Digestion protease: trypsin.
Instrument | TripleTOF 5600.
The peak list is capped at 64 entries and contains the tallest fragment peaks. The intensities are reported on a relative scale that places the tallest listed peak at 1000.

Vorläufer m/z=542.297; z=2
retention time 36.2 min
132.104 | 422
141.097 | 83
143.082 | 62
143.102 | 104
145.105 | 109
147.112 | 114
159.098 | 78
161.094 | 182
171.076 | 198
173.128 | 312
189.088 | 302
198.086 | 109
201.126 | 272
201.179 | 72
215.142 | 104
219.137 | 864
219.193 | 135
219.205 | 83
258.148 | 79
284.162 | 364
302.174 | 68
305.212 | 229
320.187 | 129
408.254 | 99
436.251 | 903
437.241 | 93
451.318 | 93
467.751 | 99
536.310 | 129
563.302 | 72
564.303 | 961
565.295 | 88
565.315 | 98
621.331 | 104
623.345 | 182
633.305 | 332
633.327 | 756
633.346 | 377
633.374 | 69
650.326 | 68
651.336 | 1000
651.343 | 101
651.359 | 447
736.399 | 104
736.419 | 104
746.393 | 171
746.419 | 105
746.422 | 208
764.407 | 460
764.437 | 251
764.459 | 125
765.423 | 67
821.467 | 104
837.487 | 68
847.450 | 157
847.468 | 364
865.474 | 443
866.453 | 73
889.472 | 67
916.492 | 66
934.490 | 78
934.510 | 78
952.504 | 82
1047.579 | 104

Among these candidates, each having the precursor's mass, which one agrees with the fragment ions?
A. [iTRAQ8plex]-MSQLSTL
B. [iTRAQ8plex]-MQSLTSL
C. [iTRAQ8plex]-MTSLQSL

Option B: [iTRAQ8plex]-MQSLTSL.

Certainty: 0.99
Annotation:
132.104 y1
171.076 internal-TS-18
189.088 internal-TS
201.126 y2-18
219.137 y2
302.174 y3-18
305.212 whole tag
320.187 y3
408.254 a1
436.251 b1
536.310 a2
564.303 b2
623.345 a3
633.327 b3-18
651.343 b3
746.419 b4-18
764.437 b4
847.468 b5-18
865.474 b5
934.490 b6-18
952.504 b6